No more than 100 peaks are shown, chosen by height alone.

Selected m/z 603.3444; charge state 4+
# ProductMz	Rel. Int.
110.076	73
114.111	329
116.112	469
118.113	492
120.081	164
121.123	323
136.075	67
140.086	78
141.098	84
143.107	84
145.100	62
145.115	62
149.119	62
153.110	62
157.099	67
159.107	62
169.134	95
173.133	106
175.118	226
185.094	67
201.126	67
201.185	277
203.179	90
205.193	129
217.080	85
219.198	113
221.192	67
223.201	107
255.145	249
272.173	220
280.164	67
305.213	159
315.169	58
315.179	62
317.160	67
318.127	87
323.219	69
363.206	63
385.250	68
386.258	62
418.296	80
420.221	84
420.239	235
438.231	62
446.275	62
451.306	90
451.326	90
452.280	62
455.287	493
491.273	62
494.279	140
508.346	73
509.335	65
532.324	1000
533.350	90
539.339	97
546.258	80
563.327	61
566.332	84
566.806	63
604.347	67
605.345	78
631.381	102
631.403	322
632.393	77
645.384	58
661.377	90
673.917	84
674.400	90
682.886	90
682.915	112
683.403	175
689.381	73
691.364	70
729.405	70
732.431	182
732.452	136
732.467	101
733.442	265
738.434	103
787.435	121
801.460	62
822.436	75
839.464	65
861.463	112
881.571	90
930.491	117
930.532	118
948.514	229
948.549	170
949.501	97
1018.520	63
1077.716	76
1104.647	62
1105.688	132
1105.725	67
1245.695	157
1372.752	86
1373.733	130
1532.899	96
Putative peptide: [iTRAQ8plex]-NGK[iTRAQ8plex]PVTTGVSETVFLPR, probability 90%
Modified residues: an iTRAQ 8-plex tag on the N-terminus and an iTRAQ 8-plex tag on K3; Matched intensity: 34%; Bond coverage: 7 of 16; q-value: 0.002; Observed mass: 2409.348 Da
Interpreted peaks:
  532.324 y4+
  118.113 reporter
  116.112 reporter
  114.111 reporter
  631.403 y5+
  255.145 y2-NH3+
  948.514 y8+
  175.118 y1+
  272.173 y2+
  732.431 y6+
  305.213 cleaved tag
  930.491 y8-H2O+
  1532.899 b10-NH3+
  318.127 int SET
  385.250 y3+
  446.275 b3-NH3++
  645.384 b7-NH3++

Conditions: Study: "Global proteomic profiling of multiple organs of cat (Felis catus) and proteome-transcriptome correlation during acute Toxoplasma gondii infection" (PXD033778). Derived from Felis catus. The sample: time: 7 days post-infection. Cleavage enzyme: trypsin. Source instrument: TripleTOF 5600.